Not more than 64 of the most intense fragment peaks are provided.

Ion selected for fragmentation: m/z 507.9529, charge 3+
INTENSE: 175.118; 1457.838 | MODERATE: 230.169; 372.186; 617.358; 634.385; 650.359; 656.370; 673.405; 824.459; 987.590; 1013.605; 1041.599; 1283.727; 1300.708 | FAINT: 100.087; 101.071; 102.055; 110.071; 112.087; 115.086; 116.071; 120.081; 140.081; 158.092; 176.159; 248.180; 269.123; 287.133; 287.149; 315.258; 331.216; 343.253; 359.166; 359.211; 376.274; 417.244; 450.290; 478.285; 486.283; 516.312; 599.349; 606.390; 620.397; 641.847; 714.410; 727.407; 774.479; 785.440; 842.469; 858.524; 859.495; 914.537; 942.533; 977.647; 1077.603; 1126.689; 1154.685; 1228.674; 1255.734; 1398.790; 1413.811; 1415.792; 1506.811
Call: [+229.1629]-TFRPAGM[+15.9949]VIER 0.99
PTMs: a TMT 6/10/11-plex tag on the N-terminus and oxidation on M7
Chemical formula: C64[13C]4H113N18[15N]O18S
Monoisotopic mass: 1520.8336 Da
Precursor mass error: +2.1 ppm
Share of listed intensity explained: 40%
Bonds covered: 7 of 10
Source protein: Laminin subunit beta-1 (NEMVEDRAFT_v1g187372, A7S9X8)
Taxon: Nematostella vectensis
Fragment assignments: [(102.055, "E immonium"), (112.087, "R-NH3 immonium"), (120.081, "F immonium"), (158.092, "y1-NH3"), (175.118, "y1"), (230.169, "intact tag"), (287.133, "y2-NH3"), (331.216, "b1"), (417.244, "y3"), (450.290, "a2"), (478.285, "b2"), (516.312, "y4"), (599.349, "y5-CH4SO"), (606.390, "a3"), (617.358, "b3-NH3"), (634.385, "b3"), (656.370, "y6-CH4SO"), (714.410, "b4-NH3"), (727.407, "y7-CH4SO"), (785.440, "b5-NH3"), (824.459, "y8-CH4SO"), (842.469, "b6-NH3"), (859.495, "b6"), (942.533, "b7-CH4SO"), (1041.599, "b8-CH4SO"), (1154.685, "b9-CH4SO"), (1283.727, "b10-CH4SO")]

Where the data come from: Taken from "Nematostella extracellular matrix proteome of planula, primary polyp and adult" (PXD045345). organism=Nematostella vectensis. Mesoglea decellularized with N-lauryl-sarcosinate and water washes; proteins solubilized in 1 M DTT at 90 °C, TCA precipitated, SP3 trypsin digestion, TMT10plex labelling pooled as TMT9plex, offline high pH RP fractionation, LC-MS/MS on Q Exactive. Recorded for this sample: material: decellularized mesoglea (extracellular matrix). Digestion protease: trypsin. Recorded on Q Exactive.